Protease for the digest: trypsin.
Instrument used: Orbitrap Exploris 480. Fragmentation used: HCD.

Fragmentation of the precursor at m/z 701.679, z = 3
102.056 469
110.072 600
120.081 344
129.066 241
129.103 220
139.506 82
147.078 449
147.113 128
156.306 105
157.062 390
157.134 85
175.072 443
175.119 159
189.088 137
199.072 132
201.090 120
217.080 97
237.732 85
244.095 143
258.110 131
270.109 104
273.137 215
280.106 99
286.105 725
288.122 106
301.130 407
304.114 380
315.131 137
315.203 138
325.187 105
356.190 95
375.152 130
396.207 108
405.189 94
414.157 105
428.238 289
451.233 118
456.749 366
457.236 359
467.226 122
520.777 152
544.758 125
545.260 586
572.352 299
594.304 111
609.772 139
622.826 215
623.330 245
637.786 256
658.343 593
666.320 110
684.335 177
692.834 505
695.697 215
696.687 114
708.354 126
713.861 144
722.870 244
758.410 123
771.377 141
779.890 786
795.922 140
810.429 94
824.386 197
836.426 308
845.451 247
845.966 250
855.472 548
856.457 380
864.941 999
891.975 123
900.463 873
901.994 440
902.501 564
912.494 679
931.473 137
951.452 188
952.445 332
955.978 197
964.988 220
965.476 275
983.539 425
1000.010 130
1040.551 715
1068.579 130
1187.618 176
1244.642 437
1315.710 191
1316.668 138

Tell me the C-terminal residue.
Residue: lysine (K).

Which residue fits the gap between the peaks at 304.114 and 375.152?
The residue mass of alanine (A) is 71.037, which matches the gap of 71.038.

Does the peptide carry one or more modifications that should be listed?
None.

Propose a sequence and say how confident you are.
{"SSEAGLNEAGFGAGPGETRPAK": 0.99}

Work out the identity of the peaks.
immonium E 102.056
immonium F 120.081
int. AG 129.066
y1-H2O+ 129.103
a2+ 147.078
y1+ 147.113
b2-H2O+ 157.062
b2+ 175.072
int. EA 201.090
int. NE 244.095
int. EAG 258.110
int. SEA-H2O 270.109
b3-H2O+ 286.105
int. SEA 288.122
b3+ 304.114
int. NEA 315.131
y3+ 315.203
b4+ 375.152
b5-H2O+ 414.157
y8++ 428.238
y9++ 456.749
y11++ 520.777
b6+ 545.260
y5+ 572.352
y12++ 594.304
y13++ 622.826
y13++ M+1 623.330
y14++ 658.343
y15-H2O++ 713.861
y15++ 722.870
y7+ 758.410
y16-NH3++ 771.377
y16++ 779.890
y17++ 836.426
y8+ 855.472
y18++ 864.941
y19++ 900.463
y9+ 912.494
y20-H2O++ 955.978
y20++ 964.988
y10+ 983.539
y11+ 1040.551
y12+ 1187.618
y13+ 1244.642

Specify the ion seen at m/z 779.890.
Identity of m/z 779.890: y16++ - the last 16 residues (NEAGFGAGPGETRPAK), charge 2+.

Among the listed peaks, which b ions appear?
b2, b3, b4 and b6.

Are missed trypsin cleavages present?
None.